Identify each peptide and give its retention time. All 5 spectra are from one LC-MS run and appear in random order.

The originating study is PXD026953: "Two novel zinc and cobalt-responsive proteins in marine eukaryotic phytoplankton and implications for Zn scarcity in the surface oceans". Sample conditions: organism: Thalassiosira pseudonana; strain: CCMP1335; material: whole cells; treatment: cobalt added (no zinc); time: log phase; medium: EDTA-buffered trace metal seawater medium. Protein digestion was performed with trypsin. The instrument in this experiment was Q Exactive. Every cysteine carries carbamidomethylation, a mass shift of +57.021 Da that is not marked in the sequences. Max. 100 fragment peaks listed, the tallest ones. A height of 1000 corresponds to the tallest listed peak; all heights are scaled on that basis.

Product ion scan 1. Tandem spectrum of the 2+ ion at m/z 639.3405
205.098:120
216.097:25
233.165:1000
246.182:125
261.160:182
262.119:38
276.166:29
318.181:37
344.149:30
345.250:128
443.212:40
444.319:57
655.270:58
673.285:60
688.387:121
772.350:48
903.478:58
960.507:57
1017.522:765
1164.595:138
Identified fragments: 246.18 = y(2); 345.25 = y(3); 444.32 = y(4); 688.39 = y(6); 903.48 = y(8); 960.51 = y(9); 1017.52 = y(10); 1164.60 = y(11); 261.16 = b(2); 318.18 = b(3); 233.17 = a(2); 205.10 = int. FG; 216.10 = int. SQ; 262.12 = int. FGG; 344.15 = int. DEV; 443.21 = int. DEVV
Interpretation: LFGGSQDEVVVK, 99%
Eluted at 64.2 min

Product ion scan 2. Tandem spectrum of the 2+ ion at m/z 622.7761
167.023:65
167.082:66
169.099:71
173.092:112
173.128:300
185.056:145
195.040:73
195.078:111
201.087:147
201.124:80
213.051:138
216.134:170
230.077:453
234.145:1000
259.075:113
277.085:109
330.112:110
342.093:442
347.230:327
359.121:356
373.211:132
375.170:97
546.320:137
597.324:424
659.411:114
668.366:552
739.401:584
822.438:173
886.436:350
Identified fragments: 234.15 = y(2); 347.23 = y(3); 597.32 = y(5); 668.37 = y(6); 739.40 = y(7); 886.44 = y(8); 230.08 = b(2); 359.12 = b(3); 216.13 = y(2)-18; 822.44 = y(8)-64; 213.05 = b(2)-17; 342.09 = b(3)-17; 173.13 = int. IS-28; 201.12 = int. IS; 259.08 = int. EM(+15.99)-18; 277.09 = int. EM(+15.99)
Interpretation: DNEM(+15.99)AASYISK, 99%
Eluted at 39.0 min

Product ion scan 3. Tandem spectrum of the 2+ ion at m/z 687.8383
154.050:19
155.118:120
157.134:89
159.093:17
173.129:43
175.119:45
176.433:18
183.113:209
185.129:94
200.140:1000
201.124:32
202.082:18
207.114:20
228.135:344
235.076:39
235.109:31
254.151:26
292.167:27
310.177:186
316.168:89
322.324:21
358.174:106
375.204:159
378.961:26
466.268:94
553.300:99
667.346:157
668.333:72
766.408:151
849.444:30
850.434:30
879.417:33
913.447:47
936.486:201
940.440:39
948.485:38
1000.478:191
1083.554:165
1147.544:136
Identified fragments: 310.18 = y(2); 466.27 = y(4); 553.30 = y(5); 667.35 = y(6); 766.41 = y(7); 913.45 = y(8); 1000.48 = y(9); 1147.54 = y(10); 228.14 = b(2); 375.20 = b(3); 292.17 = y(2)-18; 849.44 = y(8)-64; 936.49 = y(9)-64; 1083.55 = y(10)-64; 358.17 = b(3)-17; 200.14 = a(2); 202.08 = int. NS; 207.11 = int. FS-28; 235.08 = int. SM(+15.99); 235.11 = int. FS
Interpretation: NLFSM(+15.99)VNSGVYK, 99%
Eluted at 78.6 min

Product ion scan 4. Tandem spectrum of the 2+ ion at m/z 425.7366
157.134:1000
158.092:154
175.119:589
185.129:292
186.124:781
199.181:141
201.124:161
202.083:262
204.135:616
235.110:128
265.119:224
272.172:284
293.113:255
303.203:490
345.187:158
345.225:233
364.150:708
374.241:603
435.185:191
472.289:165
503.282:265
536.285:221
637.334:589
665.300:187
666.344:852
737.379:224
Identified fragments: 204.14 = y(2); 303.20 = y(3); 374.24 = y(4); 503.28 = y(5); 666.34 = y(6); 737.38 = y(7); 185.13 = b(2); 186.12 = y(2)-18; 157.13 = a(2); 235.11 = int. AY; 265.12 = int. YE-28; 293.11 = int. YE; 364.15 = int. AYE; 435.19 = int. AYEA
Interpretation: LAYEAVGK, 99%
Eluted at 37.1 min

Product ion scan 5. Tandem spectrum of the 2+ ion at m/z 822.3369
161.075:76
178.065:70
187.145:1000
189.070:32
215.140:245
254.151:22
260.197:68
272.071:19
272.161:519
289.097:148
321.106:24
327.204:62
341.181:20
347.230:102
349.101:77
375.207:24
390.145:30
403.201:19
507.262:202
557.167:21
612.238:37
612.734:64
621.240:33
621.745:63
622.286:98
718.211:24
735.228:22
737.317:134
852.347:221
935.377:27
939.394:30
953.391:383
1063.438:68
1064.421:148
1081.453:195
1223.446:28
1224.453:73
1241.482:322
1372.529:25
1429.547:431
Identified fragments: 260.20 = y(2); 347.23 = y(3); 507.26 = y(4); 622.29 = y(5); 737.32 = y(6); 852.35 = y(7); 953.39 = y(8); 1081.45 = y(9); 1241.48 = y(10); 621.24 = y(10)^2; 1372.53 = y(11); 1429.55 = y(12); 215.14 = b(2); 272.16 = b(3); 403.20 = b(4); 935.38 = y(8)-18; 1063.44 = y(9)-18; 1064.42 = y(9)-17; 1224.45 = y(10)-17; 612.24 = y(10)-18^2; 612.73 = y(10)-17^2; 254.15 = b(3)-18; 187.15 = a(2); 375.21 = a(4); 161.08 = int. GM-28; 189.07 = int. GM; 289.10 = int. CQ; 349.10 = int. GMC; 390.15 = int. CQT
Interpretation: TIGMCQTDDDCSLK, 99%
Eluted at 50.3 min